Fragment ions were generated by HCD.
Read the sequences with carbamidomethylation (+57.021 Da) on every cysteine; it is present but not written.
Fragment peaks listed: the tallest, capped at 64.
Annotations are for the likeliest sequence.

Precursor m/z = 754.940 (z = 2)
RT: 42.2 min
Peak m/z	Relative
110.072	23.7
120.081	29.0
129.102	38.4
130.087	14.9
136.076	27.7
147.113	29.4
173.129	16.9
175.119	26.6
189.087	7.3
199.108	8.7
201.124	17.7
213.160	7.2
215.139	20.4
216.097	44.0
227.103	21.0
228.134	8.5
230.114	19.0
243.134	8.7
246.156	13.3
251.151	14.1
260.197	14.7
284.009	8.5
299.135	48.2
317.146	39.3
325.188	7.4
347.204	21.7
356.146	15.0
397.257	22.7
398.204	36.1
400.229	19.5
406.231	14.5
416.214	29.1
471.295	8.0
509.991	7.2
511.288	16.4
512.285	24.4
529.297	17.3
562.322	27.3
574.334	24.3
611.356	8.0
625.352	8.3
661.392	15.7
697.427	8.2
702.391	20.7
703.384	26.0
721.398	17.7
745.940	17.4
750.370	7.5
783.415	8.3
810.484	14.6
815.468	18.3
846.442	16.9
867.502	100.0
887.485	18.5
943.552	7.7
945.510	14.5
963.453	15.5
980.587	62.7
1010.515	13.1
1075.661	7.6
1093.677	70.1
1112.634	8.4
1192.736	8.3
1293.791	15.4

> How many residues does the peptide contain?
14 amino acid residues.

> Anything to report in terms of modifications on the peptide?
None to report.

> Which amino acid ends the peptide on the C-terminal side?
Lysine (K).

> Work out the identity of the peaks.
imm. H: 110.072
y_1-H2O: 129.102
y_1-NH3: 130.087
y_1: 147.113
int(TV-CO): 173.129
int(TV): 201.124
int(VL): 213.160
b_2: 216.097
int(LGG): 228.134
int(HL): 251.151
y_2: 260.197
b_3-H2O: 299.135
b_3: 317.146
y_3: 397.257
b_4-H2O: 398.204
b_4: 416.214
b_5-H2O: 511.288
y_4: 512.285
b_5: 529.297
b_12++: 625.352
prec-H2O++: 745.940
y_7: 810.484
y_8: 867.502
y_9: 980.587
y_10-H2O: 1075.661
y_10: 1093.677
b_11: 1112.634
y_11: 1192.736
y_12: 1293.791

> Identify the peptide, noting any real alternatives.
{"TNTVLLGGLKDHLK": "almost certain, 99%"}

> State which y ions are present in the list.
y1, y2, y3, y4, y7, y8, y9, y10, y11 and y12.

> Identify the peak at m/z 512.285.
The peak at m/z 512.285 is the ion y_4, which here means the last 4 residues (DHLK), charge 1+.

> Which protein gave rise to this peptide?
Glutamine--fructose-6-phosphate aminotransferase [isomerizing] 2 (GFPT2, O94808), residues 349 to 362.